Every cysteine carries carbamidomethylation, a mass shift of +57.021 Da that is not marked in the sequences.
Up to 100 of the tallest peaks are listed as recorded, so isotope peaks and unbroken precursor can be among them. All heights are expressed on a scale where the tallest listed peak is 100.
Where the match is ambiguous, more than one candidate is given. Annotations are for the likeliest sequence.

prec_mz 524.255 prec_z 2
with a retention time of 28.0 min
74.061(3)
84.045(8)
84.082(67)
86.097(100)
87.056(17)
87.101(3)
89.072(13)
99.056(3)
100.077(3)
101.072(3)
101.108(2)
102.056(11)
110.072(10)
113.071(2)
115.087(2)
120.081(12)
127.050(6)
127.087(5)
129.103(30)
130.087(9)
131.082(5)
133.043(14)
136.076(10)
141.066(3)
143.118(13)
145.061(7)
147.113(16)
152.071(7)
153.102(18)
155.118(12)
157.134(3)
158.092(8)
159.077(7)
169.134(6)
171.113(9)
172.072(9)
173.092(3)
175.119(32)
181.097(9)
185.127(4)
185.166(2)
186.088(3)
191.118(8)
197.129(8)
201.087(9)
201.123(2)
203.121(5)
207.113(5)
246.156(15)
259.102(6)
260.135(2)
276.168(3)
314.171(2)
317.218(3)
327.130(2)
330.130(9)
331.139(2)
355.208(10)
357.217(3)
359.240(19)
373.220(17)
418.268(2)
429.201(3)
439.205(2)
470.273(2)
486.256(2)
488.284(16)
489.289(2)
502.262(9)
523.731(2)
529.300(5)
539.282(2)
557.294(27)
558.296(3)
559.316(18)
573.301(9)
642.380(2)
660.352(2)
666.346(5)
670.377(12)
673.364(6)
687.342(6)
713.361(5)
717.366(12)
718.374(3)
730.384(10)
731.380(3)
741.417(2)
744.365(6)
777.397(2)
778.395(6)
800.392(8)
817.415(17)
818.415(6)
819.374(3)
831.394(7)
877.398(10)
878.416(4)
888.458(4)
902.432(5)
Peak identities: 74.061 imm. T; 133.043 imm. C(cam); 143.118 a(2); 153.102 b(2)-H2O; 158.092 y(1)-NH3; 171.113 b(2); 175.119 y(1); 276.168 y(2); 331.139 b(3); 355.208 y(3)-H2O; 373.220 y(3); 439.205 y(7)^2+; 660.352 y(5); 717.366 y(6); 718.374 y(6) iso1; 877.398 y(7)
Putative peptide: VACGTWPTR
Conf.: confident
Competing matches: nothing close
PTMs: only the fixed ones
Chemical formula: C45H70N14O13S
Intensity explained: 18%
Backbone bonds with an ion: 6 of 8
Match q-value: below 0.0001
Measured neutral mass: 1046.495 Da
Order taken from the database: V1-A2, T5-W6

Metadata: The specimen is from Paracoccus denitrificans PD1222. Experimental condition: strain: PD1222; material: cells; time: mid-exponential phase; extract: SDS lysate, tryptic peptides (SP3). Proteins were subjected to digestion with trypsin. Analysis was carried out on Q Exactive.